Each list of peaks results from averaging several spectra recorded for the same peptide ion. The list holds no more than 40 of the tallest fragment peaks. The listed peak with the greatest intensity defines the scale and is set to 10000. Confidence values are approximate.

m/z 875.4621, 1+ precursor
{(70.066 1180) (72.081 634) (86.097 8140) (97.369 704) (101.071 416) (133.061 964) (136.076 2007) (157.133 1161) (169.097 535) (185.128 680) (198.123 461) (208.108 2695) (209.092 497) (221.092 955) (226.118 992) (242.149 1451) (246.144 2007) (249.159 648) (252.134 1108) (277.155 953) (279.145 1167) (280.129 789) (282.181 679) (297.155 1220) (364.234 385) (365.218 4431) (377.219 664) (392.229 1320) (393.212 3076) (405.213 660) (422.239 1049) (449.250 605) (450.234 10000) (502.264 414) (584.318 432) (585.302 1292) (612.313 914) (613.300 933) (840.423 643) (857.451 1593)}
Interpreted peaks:
  133.06 y1
  246.14 y2
  226.12 b2
  297.16 b3
  392.23 b4-H2O
  393.21 b4-NH3
  449.25 b5-H2O
  450.23 b5-NH3
  612.31 b6-H2O
  613.30 b6-NH3
  101.07 a1
  198.12 a2
  857.45 prec-H2O
  157.13 AL-CO internal
  169.10 PA internal
  185.13 AL internal
  221.09 GY internal
  242.15 ALG internal
  249.16 YL-CO internal
  277.16 YL internal
  282.18 PAL internal
  405.21 ALGY internal
  502.26 PALGY internal
  70.07 immonium P
  86.10 immonium L/I
  136.08 immonium Y
Assignment: QPALGYLN (high)
Theoretical neutral mass: 874.4549 Da
Explained intensity: 73%
Protein: Small ribosomal subunit protein uS7 (rpsG, P02359)
Stretches of unproven order: Q1-P2, L4-Y6

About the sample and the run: This one is from Escherichia coli. MS2 fragmentation method: HCD.